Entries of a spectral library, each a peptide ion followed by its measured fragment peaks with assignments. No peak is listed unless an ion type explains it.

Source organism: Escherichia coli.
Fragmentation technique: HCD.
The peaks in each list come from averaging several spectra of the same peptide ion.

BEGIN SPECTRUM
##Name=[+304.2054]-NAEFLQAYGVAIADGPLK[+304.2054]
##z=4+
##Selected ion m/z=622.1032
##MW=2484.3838
451.32: 100 [y1], 136.08: 75 [imm(Y)], 619.34: 62 [b3], 766.41: 59 [b4],
101.07: 26 [imm(Q)], 305.21: 23 [whole tag], 564.40: 22 [y2], 102.06: 22 [imm(E)],
228.14: 21 [int(GVA)], 718.48: 20 [y4], 419.25: 19 [b1], 490.29: 16 [b2],
331.23: 14 [y3^2+], 661.46: 14 [y3], 904.54: 14 [y6], 1078.58: 13 [b7],
833.50: 11 [y5], 738.41: 9 [a4], 320.16: 8 [int(YGV)], 292.13: 8 [int(AYG)],
1298.67: 7 [b9]
END SPECTRUM
Probability correct: 99%

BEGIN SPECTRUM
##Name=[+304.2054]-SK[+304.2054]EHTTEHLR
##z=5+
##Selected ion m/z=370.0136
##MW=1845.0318
110.07: 100 [imm(H)], 175.12: 23 [y1], 288.21: 16 [y2], 305.21: 13 [whole tag],
102.06: 11 [imm(E)], 425.27: 11 [y3], 477.30: 7 [b3^2+], 412.78: 7 [b2^2+],
756.40: 7 [y6], 213.14: 6 [y3^2+], 655.36: 5 [y5], 554.31: 5 [y4],
438.23: 4 [y7-H2O^2+], 158.09: 3 [y1-NH3], 392.24: 3 [b1]
END SPECTRUM
Probability correct: 99%

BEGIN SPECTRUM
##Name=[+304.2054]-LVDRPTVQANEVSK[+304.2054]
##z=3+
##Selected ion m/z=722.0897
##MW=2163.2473
305.21: 100 [whole tag], 418.29: 56 [b1], 764.42: 55 [b11^2+], 538.35: 51 [y2],
451.32: 44 [y1], 607.37: 40 [b8^2+], 699.90: 33 [b10^2+], 632.39: 25 [b3],
637.42: 19 [y3], 873.98: 18 [y13^2+], 642.88: 16 [b9^2+], 101.07: 16 [imm(Q)],
814.46: 13 [b12^2+ isotope], 517.36: 13 [b2], 813.96: 12 [b12^2+], 767.44: 11 [y11^2+ isotope],
766.93: 10 [y11^2+], 390.30: 9 [a1], 771.46: 8 [b4-NH3], 1527.83: 7 [b11],
102.06: 7 [imm(E)]
END SPECTRUM
Probability correct: 99%

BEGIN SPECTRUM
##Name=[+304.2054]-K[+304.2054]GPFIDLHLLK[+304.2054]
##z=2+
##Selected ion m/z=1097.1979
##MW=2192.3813
737.51: 100 [b1], 451.32: 97 [y1], 110.07: 67 [imm(H)], 1266.77: 55 [b6],
564.41: 55 [y2], 633.89: 51 [b6^2+], 305.21: 47 [whole tag], 758.96: 46 [b8^2+],
1456.90: 39 [y10], 690.43: 36 [b7^2+], 927.63: 35 [y5], 677.49: 33 [y3],
794.54: 28 [b2], 814.55: 25 [y4], 815.51: 21 [b9^2+], 251.15: 20 [int(LH)],
1516.92: 20 [b8], 1379.86: 20 [b7], 364.24: 13 [int(LHL)], 1630.01: 13 [b9],
1743.08: 12 [b10], 1151.74: 11 [b5], 1399.87: 11 [y9], 1042.66: 11 [y6],
1438.88: 11 [y10-H2O], 872.05: 10 [b10^2+], 1038.66: 10 [b4], 223.16: 9 [int(LH-CO)]
END SPECTRUM
Probability correct: 99%